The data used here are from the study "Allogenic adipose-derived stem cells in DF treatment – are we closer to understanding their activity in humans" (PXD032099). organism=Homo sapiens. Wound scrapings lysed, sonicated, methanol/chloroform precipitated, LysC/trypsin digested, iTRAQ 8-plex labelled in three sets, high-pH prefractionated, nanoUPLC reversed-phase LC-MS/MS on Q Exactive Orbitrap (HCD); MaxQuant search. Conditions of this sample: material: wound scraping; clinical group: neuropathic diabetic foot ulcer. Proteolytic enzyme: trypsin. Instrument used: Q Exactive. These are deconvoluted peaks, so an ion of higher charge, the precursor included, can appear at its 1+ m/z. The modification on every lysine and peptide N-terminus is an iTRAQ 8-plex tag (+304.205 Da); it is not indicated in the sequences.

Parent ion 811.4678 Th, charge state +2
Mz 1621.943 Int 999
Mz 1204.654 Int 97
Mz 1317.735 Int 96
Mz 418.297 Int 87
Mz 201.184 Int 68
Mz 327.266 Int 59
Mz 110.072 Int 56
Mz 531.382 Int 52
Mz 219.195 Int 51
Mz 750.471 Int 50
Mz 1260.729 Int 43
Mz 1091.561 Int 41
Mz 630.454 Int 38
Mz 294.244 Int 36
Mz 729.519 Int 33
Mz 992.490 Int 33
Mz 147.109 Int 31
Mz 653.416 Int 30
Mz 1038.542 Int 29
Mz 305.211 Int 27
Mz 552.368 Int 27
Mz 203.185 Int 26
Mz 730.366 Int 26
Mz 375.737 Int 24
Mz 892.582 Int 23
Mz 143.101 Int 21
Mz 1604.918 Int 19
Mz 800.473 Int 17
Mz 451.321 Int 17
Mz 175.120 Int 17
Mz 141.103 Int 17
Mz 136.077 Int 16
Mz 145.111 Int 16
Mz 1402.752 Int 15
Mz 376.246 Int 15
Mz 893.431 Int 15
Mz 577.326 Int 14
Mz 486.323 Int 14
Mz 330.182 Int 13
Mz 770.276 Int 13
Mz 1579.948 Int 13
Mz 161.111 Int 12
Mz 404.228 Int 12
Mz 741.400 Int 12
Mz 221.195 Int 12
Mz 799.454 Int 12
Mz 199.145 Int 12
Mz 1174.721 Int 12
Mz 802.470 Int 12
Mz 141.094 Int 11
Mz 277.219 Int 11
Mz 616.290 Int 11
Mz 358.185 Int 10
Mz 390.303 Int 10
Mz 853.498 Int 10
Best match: LLS[Dehydrated]AERAVTGYR, 25%; alternatively LLSAERAVT[Dehydrated]GYR, 10%; alternatively LLSAE[Dehydrated]RAVTGYR, 5%
Positional isomers that this scan does not fully resolve.
Labelled peaks for the first candidate: 136.08: Y immonium, 175.12: y1, 305.21: whole tag, 390.30: a1, 418.30: b1, 531.38: b2, 653.42: b4-H2O, 800.47: b5, 802.47: parent-H2O++, 1091.56: y10, 1204.65: y11, 1621.94: parent